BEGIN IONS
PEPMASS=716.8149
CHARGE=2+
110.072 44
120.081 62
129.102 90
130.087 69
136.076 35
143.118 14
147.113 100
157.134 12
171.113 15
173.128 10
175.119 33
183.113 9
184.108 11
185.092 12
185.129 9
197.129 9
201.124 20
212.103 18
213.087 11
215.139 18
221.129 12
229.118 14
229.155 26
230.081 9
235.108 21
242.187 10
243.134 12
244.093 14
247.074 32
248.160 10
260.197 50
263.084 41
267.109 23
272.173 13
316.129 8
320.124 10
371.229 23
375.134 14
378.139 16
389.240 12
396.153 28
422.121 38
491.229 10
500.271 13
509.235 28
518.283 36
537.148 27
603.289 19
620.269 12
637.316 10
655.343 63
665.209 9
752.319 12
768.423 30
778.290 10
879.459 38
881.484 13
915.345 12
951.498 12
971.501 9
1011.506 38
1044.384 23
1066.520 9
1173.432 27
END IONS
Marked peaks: y1 at 147.113; y1-H2O at 129.102; y1-NH3 at 130.087; y5 at 655.343; imm. F at 120.081; y2 at 260.197; imm. H at 110.072; a2 at 263.084; y8 at 1011.506; b3 at 422.121; y7-NH3 at 879.459; y4 at 518.283; int MD at 247.074; y6 at 768.423; int LHEE at 509.235; int HEE at 396.153; b4 at 537.148; b9 at 1173.432; int HE at 267.109; b8 at 1044.384; y3-H2O at 371.229; int EL-CO at 215.139; int HEE-H2O at 378.139; int DQ at 244.093; int MDQ at 375.134; y4-H2O at 500.271; y3 at 389.240; int EL at 243.134; b7 at 915.345; y2-H2O at 242.187; b6 at 778.290; b5 at 665.209
Plausible peptides:
1) C(+39.99)FMDQLHEELK (likely)

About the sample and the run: The study covers Spodoptera frugiperda and Trichoplusia ni. Conditions of this sample: strain: Sf21; material: cells; extract: tryptic peptides, high pH reversed-phase prefractionated; method: MaxQuant Andromeda peak list, HCD FTMS. The proteins underwent trypsin digestion. Processing: isotope clusters collapsed and converted to charge 1; other peaks left as measured.